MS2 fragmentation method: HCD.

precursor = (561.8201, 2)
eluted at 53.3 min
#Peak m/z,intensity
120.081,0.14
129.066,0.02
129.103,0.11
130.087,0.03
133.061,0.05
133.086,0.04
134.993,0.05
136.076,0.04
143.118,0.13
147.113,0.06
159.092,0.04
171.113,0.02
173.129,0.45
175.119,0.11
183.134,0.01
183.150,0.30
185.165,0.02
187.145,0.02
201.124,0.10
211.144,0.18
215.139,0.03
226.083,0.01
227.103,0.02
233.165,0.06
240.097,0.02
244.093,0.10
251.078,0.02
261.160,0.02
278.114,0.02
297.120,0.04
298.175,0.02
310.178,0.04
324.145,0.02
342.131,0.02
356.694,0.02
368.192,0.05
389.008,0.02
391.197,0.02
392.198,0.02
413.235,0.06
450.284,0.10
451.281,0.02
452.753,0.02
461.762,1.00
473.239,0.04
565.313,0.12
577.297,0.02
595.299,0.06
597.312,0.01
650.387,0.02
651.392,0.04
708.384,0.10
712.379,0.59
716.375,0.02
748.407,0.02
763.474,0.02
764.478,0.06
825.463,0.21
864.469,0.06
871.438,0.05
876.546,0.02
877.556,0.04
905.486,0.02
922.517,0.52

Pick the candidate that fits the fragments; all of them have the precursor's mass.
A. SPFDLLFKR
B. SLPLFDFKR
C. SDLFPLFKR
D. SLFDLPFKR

Best fit: B
Matches among the b and y ions: 2 for A, 11 for B, 2 for C and 5 for D.

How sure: confident, 99%
Assignments:
ion	m/z
Imm-F	120.081
a2	173.129
y1	175.119
internal LP-CO	183.150
b2	201.124
internal LP	211.144
internal LF-CO	233.165
internal LF	261.160
b3	298.175
y5++	356.694
internal DFK	391.197
y6++	413.235
y3	450.284
y7-H2O++	452.753
y7++	461.762
internal PLFD	473.239
y4	565.313
y5	712.379
internal PLFDFK	748.407
y6	825.463
y7-NH3	905.486
y7	922.517